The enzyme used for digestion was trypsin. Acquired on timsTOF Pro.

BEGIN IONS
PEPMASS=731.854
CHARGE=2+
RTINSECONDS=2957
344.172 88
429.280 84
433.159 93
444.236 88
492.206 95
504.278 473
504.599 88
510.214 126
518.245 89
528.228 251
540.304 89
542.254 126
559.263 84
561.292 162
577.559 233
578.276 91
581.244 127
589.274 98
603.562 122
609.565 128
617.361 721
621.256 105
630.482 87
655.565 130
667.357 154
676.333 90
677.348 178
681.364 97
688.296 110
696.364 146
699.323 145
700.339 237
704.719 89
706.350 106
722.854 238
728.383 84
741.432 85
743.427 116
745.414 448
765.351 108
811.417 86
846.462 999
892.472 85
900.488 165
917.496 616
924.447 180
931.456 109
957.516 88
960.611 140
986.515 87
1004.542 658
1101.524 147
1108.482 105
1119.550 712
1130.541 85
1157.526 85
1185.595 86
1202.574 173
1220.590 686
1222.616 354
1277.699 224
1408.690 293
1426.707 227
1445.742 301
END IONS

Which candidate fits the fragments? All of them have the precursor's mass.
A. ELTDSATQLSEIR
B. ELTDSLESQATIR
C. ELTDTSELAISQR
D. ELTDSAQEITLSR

Final answer: A, ELTDSATQLSEIR. Per candidate, the matched b and y ions number 9 for A, 5 for B, 4 for C and 6 for D.

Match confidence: 0.90
Matched peaks: 504.278 [y4], 617.361 [y5], 745.414 [y6], 846.462 [y7], 917.496 [y8], 1004.542 [y9], 1119.550 [y10], 1220.590 [y11], 667.357 [y12++], 728.383 [y6-NH3], 900.488 [y8-NH3], 986.515 [y9-H2O], 1101.524 [y10-H2O], 1202.574 [y11-H2O], 528.228 [b5-H2O], 1157.526 [b11-H2O], 722.854 [precursor-H2O++]